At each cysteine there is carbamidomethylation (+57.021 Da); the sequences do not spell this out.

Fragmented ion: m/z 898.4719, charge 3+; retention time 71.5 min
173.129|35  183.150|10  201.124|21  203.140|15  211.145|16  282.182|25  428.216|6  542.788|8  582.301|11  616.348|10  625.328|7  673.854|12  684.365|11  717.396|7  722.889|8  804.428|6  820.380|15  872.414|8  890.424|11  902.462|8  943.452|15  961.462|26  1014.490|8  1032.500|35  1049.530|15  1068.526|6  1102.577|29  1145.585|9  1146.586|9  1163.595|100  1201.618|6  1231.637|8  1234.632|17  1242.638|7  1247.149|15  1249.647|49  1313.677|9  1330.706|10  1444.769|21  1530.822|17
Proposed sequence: TVSSASTKGPSVFPLAPSSKSTSGGTAAL
Conf.: 0.90
Modified residues: none; Elemental formula: C116H193N31O42; Monoisotopic mass: 2692.3919 Da; Bond coverage: 7 of 28; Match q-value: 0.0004; Organism: Homo sapiens; Observed mass: 2692.394 Da
Peak identities: {"a2": 173.129, "internal PL-28": 183.150, "b2": 201.124, "y2": 203.140, "internal PL": 211.145, "internal PLA": 282.182, "b5-18": 428.216, "b12-18(2+)": 542.788, "y13(2+)": 582.301, "b13(2+)": 625.328, "b14(2+)": 673.854, "y16(2+)": 722.889, "b12": 1102.577, "y13-18": 1145.585, "y13-18 M+1": 1146.586, "y13": 1163.595, "b26-18(2+)": 1201.618, "b13-18": 1231.637, "y14": 1234.632, "y27(2+)": 1247.149, "b13": 1249.647, "y16": 1444.769, "b16": 1530.822}

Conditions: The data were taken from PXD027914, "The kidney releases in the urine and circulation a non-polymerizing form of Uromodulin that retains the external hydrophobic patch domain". Sampled organism(s): Homo sapiens. Recorded for this sample: method: Orbitrap Fusion Lumos, chymotrypsin digest, EThcD. Peptides were produced with chymotrypsin as the protease. Ion dissociation was performed by HCD.